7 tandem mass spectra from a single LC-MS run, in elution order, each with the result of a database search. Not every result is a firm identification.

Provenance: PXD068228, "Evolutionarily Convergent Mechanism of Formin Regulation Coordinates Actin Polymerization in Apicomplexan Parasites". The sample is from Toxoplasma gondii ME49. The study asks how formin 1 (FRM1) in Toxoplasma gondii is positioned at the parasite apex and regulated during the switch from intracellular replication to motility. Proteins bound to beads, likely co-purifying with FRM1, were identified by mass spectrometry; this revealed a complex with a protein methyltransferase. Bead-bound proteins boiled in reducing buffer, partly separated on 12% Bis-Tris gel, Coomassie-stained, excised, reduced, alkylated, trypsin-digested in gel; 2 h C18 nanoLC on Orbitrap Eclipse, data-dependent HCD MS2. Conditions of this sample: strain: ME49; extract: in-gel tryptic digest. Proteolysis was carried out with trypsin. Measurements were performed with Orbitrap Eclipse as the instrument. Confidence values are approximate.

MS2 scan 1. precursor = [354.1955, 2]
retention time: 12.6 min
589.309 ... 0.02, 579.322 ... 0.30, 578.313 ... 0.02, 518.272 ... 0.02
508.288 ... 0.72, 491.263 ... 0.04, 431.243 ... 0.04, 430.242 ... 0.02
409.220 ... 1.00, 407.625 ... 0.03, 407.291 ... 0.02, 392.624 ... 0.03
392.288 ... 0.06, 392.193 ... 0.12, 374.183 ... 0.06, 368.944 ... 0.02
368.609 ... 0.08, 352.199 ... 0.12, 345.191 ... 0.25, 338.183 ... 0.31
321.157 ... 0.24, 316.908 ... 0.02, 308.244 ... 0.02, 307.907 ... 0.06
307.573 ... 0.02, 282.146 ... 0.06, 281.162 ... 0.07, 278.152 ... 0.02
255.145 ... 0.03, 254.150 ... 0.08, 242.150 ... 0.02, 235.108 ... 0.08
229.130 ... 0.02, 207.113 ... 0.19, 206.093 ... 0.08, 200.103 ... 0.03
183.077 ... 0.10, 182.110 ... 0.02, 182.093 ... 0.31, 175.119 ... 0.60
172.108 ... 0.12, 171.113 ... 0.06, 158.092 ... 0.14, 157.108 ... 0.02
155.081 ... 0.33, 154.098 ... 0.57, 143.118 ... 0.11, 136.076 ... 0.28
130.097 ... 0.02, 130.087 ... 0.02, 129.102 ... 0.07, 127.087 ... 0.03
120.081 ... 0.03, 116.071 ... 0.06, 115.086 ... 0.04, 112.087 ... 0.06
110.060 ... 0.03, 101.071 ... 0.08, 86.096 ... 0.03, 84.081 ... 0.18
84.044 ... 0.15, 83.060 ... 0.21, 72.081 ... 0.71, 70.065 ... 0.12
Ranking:
* GAAAVYR [0.60]
* GAAVAYR [0.20]
* none of these [0.20]
The peaks leave doubt about the order of one residue pair.
Annotation, assuming the first: 508.288 (y4); 72.081 (Imm-V); 175.119 (y1); 182.093 (b3-H2O); 338.183 (y2); 579.322 (y5); 136.076 (Imm-Y); 345.191 (precursor-H2O++); 321.157 (y2-NH3); 158.092 (y1-NH3); 352.199 (b5-H2O); 172.108 (a3); 143.118 (int AV-CO); 101.071 (a2); 112.087 (Imm-R-NH3); 171.113 (int AV); 491.263 (y4-NH3); 200.103 (b3); 242.150 (int AAV); 157.108 (y1-H2O)

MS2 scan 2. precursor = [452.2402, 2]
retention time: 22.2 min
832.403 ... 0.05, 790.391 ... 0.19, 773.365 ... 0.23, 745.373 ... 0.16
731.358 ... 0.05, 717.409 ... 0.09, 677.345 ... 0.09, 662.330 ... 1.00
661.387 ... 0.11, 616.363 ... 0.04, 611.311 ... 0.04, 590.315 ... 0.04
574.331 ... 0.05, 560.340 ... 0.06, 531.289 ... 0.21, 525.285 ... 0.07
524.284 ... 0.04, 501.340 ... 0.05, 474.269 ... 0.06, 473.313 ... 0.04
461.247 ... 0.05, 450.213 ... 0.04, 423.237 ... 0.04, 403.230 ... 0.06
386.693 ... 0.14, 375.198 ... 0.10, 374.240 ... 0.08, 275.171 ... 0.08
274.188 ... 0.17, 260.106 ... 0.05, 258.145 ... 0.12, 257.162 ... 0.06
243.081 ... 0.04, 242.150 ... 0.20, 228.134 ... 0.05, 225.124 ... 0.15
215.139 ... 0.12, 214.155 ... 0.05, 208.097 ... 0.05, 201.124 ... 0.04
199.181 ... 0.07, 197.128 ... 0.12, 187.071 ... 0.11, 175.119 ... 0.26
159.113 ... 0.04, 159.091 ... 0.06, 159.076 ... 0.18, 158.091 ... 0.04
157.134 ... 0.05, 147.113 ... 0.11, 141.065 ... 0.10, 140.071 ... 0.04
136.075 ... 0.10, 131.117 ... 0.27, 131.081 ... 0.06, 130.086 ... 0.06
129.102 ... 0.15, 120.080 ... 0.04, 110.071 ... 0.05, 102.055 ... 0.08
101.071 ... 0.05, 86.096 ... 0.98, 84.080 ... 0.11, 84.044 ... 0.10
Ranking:
* LQMQEVR [0.99]
Mass error: +1.6 ppm | Matched intensity: 53% | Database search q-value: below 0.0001 | Stretches of unproven order: none
Annotation: 662.330 (y5); 86.096 (Imm-L/I); 175.119 (y1); 773.365 (y6-NH3); 531.289 (y4); 242.150 (b2); 790.391 (y6); 274.188 (y2); 225.124 (b2-NH3); 386.693 (y6-H2O++); 84.044 (Imm-E-H2O); 102.055 (Imm-E); 257.162 (y2-NH3); 403.230 (y3); 101.071 (Imm-Q); 214.155 (a2); 260.106 (int QM); 158.091 (y1-NH3)

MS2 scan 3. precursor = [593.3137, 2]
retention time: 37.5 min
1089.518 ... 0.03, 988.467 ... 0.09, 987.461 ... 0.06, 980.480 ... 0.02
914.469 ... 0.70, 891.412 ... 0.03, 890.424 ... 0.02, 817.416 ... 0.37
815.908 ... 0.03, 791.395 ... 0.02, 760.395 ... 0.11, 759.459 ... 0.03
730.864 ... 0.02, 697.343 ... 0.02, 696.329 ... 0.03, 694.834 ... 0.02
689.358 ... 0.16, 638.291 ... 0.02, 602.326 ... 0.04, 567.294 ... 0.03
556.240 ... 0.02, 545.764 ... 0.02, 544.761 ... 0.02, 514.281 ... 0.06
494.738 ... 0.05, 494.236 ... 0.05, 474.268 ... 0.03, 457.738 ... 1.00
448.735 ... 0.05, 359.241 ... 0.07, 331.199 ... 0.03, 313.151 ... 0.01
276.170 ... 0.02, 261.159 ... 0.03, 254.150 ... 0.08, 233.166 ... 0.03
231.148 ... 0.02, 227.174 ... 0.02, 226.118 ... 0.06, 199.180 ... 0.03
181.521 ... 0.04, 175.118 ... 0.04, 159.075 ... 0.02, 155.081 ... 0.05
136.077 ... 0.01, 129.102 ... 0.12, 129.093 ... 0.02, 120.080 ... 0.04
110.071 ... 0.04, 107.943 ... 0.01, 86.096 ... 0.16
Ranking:
* ASLPGASQDLAR [0.99]
Mass error: -1.8 ppm | Matched intensity: 74% | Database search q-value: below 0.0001 | Stretches of unproven order: A1-S2, L10-A11
Annotation: 457.738 (y9++); 914.469 (y9); 817.416 (y8); 86.096 (Imm-L/I); 689.358 (y6); 760.395 (y7); 254.150 (b3-H2O); 359.241 (y3); 226.118 (int PGA); 514.281 (y10++); 448.735 (y9-H2O++); 155.081 (int PG); 602.326 (y5); 175.118 (y1); 474.268 (y4); 556.240 (int PGASQD); 159.075 (b2); 313.151 (int PGAS)

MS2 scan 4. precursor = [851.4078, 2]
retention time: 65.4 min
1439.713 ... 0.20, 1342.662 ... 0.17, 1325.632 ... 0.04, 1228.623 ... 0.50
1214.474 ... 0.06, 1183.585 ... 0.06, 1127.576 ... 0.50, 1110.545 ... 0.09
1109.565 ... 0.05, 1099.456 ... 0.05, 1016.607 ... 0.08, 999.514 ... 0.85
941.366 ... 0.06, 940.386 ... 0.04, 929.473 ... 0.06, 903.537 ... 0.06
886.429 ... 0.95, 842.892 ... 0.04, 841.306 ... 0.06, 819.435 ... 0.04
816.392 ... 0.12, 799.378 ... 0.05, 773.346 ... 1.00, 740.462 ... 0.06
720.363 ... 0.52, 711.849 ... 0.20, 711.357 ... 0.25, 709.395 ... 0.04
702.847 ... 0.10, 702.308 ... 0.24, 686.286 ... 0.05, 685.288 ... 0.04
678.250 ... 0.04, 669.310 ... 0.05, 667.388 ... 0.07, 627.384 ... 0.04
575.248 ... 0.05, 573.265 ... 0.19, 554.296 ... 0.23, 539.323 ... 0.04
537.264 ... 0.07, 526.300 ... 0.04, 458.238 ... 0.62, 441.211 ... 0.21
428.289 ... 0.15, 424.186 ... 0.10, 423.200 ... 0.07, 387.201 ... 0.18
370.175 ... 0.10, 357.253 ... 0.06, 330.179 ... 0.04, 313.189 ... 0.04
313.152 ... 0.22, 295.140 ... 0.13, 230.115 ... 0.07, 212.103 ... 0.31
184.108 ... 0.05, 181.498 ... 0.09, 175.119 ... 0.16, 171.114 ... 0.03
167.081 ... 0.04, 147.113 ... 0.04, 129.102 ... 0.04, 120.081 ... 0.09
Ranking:
* FDPNTQLIAEDAPDR [0.99]
Mass error: +0.3 ppm | Matched intensity: 82% | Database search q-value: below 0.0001 | Stretches of unproven order: F1-D2, P13-D14
Annotation: 773.346 (y7); 886.429 (y8); 999.514 (y9); 458.238 (y4); 720.363 (y13++); 1127.576 (y10); 1228.623 (y11); 212.103 (int PN); 711.357 (y13-H2O++); 702.308 (y6); 554.296 (int PNTQL); 313.152 (int PNT); 441.211 (y4-NH3); 711.849 (y13-NH3++); 1439.713 (y13); 573.265 (y5); 387.201 (y3); 1342.662 (y12); 175.119 (y1); 295.140 (int PNT-H2O); 816.392 (b7); 370.175 (y3-NH3); 1110.545 (y10-NH3); 120.081 (Imm-F); 230.115 (int TQ); 929.473 (b8); 575.248 (b5); 184.108 (int PN-CO); 686.286 (b6-NH3); 1109.565 (y10-H2O); 1325.632 (y12-NH3); 842.892 (precursor-NH3++)

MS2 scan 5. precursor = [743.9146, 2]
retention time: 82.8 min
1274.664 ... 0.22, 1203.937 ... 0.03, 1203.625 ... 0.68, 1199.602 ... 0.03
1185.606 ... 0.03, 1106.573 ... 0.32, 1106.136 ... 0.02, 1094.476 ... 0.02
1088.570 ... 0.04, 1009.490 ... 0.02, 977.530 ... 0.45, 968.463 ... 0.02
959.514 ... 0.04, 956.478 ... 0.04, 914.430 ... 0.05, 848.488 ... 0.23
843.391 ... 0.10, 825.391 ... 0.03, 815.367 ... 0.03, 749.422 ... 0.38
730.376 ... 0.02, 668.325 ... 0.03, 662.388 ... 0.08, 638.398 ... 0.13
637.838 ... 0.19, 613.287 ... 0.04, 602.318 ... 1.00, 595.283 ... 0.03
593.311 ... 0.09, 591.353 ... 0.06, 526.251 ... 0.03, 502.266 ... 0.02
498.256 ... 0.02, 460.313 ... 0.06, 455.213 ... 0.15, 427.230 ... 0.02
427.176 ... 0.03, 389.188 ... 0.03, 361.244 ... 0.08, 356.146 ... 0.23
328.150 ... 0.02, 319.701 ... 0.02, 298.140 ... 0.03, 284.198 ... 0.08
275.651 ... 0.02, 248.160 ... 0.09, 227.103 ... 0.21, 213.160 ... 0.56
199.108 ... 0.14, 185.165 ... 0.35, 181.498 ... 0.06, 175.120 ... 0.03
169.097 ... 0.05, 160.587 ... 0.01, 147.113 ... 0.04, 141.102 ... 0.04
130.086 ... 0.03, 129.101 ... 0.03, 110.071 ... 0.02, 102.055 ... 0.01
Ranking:
* VLAPEEVSAMVLTK [0.99]
Mass error: +2.3 ppm | Matched intensity: 87% | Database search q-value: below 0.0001 | Stretches of unproven order: V1-L2
Annotation: 602.318 (y11++); 1203.625 (y11); 213.160 (b2); 977.530 (y9); 749.422 (y7); 185.165 (a2); 1106.573 (y10); 848.488 (y8); 356.146 (int PEE); 1274.664 (y12); 227.103 (int PE); 637.838 (y12++); 455.213 (int PEEV); 199.108 (int PE-CO); 248.160 (y2); 593.311 (y11-H2O++); 284.198 (b3); 361.244 (y3); 662.388 (y6); 591.353 (y5); 460.313 (y4); 169.097 (int AP); 141.102 (int AP-CO); 147.113 (y1); 959.514 (y9-H2O); 613.287 (int PEEVSA); 1088.570 (y10-H2O); 129.101 (y1-H2O); 389.188 (int VSAM); 298.140 (int APE); 130.086 (y1-NH3); 102.055 (Imm-E)

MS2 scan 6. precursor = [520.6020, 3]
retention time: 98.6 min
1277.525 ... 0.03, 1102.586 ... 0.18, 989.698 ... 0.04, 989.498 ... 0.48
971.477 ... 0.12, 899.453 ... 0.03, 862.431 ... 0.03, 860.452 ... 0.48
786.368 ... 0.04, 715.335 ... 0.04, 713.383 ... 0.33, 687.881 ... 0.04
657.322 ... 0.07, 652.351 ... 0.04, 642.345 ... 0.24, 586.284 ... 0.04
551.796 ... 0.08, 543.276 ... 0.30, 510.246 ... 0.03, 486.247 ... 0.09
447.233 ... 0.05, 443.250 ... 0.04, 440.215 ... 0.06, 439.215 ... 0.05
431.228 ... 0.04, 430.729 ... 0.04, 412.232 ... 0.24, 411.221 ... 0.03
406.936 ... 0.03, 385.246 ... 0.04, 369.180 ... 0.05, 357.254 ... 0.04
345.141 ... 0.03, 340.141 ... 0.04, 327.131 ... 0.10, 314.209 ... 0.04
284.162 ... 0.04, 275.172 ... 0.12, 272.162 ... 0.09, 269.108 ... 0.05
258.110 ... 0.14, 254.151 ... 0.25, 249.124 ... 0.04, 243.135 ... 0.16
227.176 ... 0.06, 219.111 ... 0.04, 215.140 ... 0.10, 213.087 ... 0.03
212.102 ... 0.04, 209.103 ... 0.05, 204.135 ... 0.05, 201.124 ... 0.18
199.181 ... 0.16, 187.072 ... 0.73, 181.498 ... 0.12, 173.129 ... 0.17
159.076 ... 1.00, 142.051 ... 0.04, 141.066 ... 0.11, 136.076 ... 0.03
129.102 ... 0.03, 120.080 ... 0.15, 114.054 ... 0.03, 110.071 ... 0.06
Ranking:
* DAASLIEFAVMHAGK [0.99]
Mass error: +1.8 ppm | Matched intensity: 84% | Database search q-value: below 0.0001 | Stretches of unproven order: D1-A2, G14-K15
Annotation: 159.076 (a2); 187.072 (b2); 860.452 (y8); 989.498 (y9); 713.383 (y7); 543.276 (y5); 254.151 (int ASL-H2O); 642.345 (y6); 412.232 (y4); 1102.586 (y10); 201.124 (int SL); 173.129 (int SL-CO); 243.135 (int IE); 199.181 (int LI-CO); 120.080 (Imm-F); 258.110 (b3); 275.172 (y3); 971.477 (y9-H2O); 327.131 (b4-H2O); 215.140 (int IE-CO); 486.247 (y9-H2O++); 272.162 (int ASL); 551.796 (y10++); 440.215 (b5-H2O); 227.176 (int LI); 110.071 (Imm-H); 439.215 (int AVMH); 269.108 (int MH); 204.135 (y2); 209.103 (int HA); 443.250 (int SLIE); 314.209 (int SLI); 431.228 (y8++ M+1); 430.729 (y8++); 385.246 (int ASLI); 129.102 (y1-H2O); 345.141 (b4)

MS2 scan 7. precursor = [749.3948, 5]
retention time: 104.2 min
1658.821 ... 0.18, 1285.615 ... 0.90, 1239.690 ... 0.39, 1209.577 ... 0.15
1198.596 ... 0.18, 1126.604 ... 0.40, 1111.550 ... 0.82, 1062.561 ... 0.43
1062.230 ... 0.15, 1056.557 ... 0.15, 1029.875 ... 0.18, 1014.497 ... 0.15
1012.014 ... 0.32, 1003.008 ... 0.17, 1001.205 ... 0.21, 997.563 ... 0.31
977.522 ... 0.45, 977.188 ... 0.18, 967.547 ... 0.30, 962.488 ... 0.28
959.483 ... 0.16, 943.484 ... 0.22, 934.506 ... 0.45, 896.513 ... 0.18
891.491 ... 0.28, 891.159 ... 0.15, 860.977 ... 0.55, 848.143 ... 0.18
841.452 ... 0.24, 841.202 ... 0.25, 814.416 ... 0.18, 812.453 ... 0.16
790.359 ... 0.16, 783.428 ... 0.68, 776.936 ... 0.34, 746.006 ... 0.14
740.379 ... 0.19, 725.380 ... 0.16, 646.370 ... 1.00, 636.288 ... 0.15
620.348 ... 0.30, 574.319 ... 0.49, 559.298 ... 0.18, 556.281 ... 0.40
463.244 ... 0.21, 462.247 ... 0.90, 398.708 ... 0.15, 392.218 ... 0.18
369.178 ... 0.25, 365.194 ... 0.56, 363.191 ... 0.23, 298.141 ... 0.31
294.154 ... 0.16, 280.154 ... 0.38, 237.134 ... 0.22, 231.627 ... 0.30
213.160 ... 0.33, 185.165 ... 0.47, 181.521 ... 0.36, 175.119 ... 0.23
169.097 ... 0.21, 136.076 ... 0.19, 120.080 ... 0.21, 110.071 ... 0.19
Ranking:
* VHGAPPPSAEEEENLRPLVPAEAILETLHPFVQR [0.99]
Mass error: -2.7 ppm | Matched intensity: 68% | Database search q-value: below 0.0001 | Stretches of unproven order: V1-H2, S8-A9, E13-L18, E22-I24, P30-Q33
Annotation: 646.370 (y5); 462.247 (b5); 783.428 (y6); 365.194 (b4); 860.977 (y15++); 574.319 (y15+++); 185.165 (int LV-CO); 977.522 (y25+++ M+1); 1062.561 (y28+++ M+1); 1126.604 (y9); 1239.690 (y10); 280.154 (b6++); 776.936 (y13++); 213.160 (int LV); 1012.014 (b19++); 997.563 (y8); 298.141 (int PAE); 620.348 (y10++); 231.627 (b5++); 962.488 (b18++); 891.491 (y23+++ M+1); 369.178 (int PAEA); 363.191 (b8-H2O++); 175.119 (y1); 237.134 (b2); 120.080 (Imm-F); 169.097 (int AP); 110.071 (Imm-H); 814.416 (b9); 392.218 (y6++); 977.188 (y25+++); 848.143 (y22+++); 559.298 (b6); 1029.875 (y27+++); 896.513 (y7); 1003.008 (b19-H2O++); 812.453 (y14++); 725.380 (b8-H2O); 294.154 (b3); 1062.230 (y28+++); 398.708 (b9-H2O++); 891.159 (y23+++)